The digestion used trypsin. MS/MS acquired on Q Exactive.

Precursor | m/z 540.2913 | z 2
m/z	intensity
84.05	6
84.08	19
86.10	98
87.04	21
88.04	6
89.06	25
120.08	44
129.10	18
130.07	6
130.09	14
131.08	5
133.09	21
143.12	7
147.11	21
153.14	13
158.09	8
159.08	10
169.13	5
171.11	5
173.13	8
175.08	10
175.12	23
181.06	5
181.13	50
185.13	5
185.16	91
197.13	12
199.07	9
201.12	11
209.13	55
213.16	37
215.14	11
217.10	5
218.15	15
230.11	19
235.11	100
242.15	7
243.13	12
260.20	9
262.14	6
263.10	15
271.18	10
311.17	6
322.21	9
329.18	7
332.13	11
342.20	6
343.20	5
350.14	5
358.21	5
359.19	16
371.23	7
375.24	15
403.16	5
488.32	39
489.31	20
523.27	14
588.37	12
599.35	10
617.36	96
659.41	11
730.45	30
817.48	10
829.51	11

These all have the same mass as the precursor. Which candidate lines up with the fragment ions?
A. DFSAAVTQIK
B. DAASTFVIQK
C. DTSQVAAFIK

Best fit: A
Tally of matched b and y ions: 9 for A, 1 for B and 2 for C.

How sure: very high, 99%
What each peak is: a2 (235.11); immonium L/I (86.10); immonium F (120.08); y7 (730.45); y1 (147.11); y4 (489.31); immonium K-NH3 (84.08); internal SAA (230.11); y1-H2O (129.10); b2 (263.10); y1-NH3 (130.09); y5 (588.37); b3-H2O (332.13); y6 (659.41); y8 (817.48); y2 (260.20); y3-NH3 (371.23); internal VTQ (329.18); internal AAV (242.15); internal VTQ-H2O (311.17); immonium Q-NH3 (84.05); a1 (88.04); b4-H2O (403.16); b3 (350.14); internal TQI (343.20)